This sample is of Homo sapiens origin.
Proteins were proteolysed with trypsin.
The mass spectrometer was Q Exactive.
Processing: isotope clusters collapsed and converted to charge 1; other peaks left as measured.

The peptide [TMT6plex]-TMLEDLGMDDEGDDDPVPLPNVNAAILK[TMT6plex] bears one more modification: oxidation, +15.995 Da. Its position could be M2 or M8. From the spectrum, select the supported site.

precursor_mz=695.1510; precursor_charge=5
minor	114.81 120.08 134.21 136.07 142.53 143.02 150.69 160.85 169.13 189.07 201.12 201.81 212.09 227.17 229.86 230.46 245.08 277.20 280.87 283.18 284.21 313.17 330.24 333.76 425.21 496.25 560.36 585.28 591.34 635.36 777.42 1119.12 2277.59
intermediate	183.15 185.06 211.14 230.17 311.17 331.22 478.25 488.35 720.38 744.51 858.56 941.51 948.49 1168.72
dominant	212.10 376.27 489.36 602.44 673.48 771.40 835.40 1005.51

The modification is on M2: [TMT6plex]-TM[Oxidation]LEDLGMDDEGDDDPVPLPNVNAAILK[TMT6plex]. The modification must be on M2, not on M8, to fit b2 at 478.25, b5 at 835.40 and b7 at 1005.51.

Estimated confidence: confident
Fragment matches: 376.27: y1; 489.36: y2; 602.44: y3; 673.48: y4; 744.51: y5; 858.56: y6; 1168.72: y9; 331.22: b1; 478.25: b2; 591.34: b3; 720.38: b4; 835.40: b5; 948.49: b6; 1005.51: b7; 771.40: b5-CH4SO; 941.51: b7-CH4SO; 183.15: int. PL-CO; 189.07: int. GM; 211.14: int. PL; 212.10: int. PN; 227.17: int. IL; 245.08: int. ED; 311.17: int. PNV; 425.21: int. PNVN; 496.25: int. PNVNA; 230.17: cleaved tag